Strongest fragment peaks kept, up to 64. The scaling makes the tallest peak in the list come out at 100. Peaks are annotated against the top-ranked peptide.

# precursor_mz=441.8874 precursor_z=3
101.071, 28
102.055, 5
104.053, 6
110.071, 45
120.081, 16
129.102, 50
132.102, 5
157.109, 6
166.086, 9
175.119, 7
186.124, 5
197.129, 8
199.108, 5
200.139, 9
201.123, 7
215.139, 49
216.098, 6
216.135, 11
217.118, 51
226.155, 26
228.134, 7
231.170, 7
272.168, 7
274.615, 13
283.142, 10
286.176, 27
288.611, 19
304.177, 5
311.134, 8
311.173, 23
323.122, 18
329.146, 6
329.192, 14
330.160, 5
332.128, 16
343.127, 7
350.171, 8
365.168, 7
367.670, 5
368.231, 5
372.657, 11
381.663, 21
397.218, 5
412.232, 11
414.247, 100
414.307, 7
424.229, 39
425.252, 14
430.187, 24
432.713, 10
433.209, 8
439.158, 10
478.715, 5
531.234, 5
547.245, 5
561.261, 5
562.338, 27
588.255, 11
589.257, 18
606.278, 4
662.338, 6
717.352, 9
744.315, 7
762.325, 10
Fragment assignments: E immonium at 102.055, H immonium at 110.071, y2 at 231.170, b5^2+ at 288.611, b6-H2O^2+ at 323.122, b6^2+ at 332.128, y3 at 368.231, b7-H2O^2+ at 372.657, b7^2+ at 381.663, b8^2+ at 430.187, b4 at 439.158, b9^2+ at 478.715, b10^2+ at 547.245, y5 at 562.338, b7-H2O at 744.315, b7 at 762.325
Ranking:
1) HGEDHSVPPHLV (firm, 99%)
Formula: C58H86N18O18
Precursor error: +2.7 ppm
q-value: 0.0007
Neutral mass: 1322.640 Da
Order not fixed by the main ion series: H1-D4, L11-V12

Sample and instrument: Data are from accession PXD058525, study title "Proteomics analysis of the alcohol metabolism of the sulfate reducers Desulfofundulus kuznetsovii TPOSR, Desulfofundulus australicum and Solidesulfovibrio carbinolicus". Experimental condition: organism: Desulfofundulus kuznetsovii; strain: TPOSR; material: cells; genotype: wild type; treatment: electron donor: butanol; dose: 5 mM; medium: sulfate basal medium with cobalt and vitamin B12; time: mid-exponential phase; setting: 55 °C. Proteins were subjected to digestion with trypsin. The instrument was Orbitrap Exploris 480, and the fragmentation method was HCD.